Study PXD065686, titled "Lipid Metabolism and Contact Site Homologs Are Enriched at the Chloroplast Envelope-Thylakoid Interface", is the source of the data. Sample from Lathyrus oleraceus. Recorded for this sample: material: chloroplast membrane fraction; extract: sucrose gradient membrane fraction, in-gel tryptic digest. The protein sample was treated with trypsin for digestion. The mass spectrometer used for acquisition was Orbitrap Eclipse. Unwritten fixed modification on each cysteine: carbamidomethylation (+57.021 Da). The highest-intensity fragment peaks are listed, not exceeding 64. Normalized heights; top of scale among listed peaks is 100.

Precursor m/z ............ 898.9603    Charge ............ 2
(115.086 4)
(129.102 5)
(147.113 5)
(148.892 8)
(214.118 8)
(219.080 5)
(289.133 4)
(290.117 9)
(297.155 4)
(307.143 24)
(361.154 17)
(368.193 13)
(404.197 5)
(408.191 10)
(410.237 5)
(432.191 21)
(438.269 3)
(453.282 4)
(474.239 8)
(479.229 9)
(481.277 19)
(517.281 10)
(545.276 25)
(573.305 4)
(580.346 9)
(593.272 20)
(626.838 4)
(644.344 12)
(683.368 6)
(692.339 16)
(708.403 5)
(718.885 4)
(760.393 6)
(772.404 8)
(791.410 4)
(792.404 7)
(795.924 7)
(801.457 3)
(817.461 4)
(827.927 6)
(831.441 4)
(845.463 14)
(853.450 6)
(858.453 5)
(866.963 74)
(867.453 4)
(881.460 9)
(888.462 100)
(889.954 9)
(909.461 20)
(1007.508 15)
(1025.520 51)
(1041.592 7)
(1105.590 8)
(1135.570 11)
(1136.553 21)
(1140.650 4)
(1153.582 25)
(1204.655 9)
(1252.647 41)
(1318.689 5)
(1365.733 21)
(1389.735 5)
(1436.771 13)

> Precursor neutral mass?
1795.906 Da, found by subtracting 1.00728 from the m/z and multiplying the difference by 2.

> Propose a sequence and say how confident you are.
AAAM[+15.9949]ALVQHPVVNATCK
ID confidence: 99%

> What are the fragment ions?
888.462 y8+, 866.963 precursor-CH4SO++, 1025.520 y9+, 1252.647 y11+, 1153.582 y10+, 545.276 b6+, 307.143 y2+, 1136.553 y10-NH3+, 1365.733 y12+, 432.191 b5+, 593.272 y5+, 909.461 b9+, 481.277 b6-CH4SO+, 361.154 b4+, 692.339 y6+, 1007.508 y9-H2O+, 845.463 b9-CH4SO+, 1436.771 y13+, 368.193 b5-CH4SO+, 644.344 b7+, 1135.570 y10-H2O+, 408.191 y3+, 517.281 a6+, 889.954 precursor-H2O++, 290.117 y2-NH3+, 1204.655 b12+, 479.229 y4+, 580.346 b7-CH4SO+, 214.118 b3+, 772.404 b8+, 1105.590 b11+, 795.924 y15-CH4SO++, 792.404 y14++, 827.927 y15++, 683.368 y12++, 1389.735 b14+, 129.102 y1-H2O+, 147.113 y1+, 404.197 a5+, 410.237 PVVN internal, 708.403 b8-CH4SO+, 219.080 AM[+15.9949] internal, 1318.689 b13+, 791.410 y7+, 1140.650 b12-CH4SO+, 718.885 y13++, 115.086 a2+, 289.133 y2-H2O+, 297.155 b4-CH4SO+

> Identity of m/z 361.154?
The identity of the m/z 361.154 peak is b4+: the first 4 residues (AAAM), charge 1+.

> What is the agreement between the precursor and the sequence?
A theoretical m/z of 898.9609 puts the error at -0.7 ppm.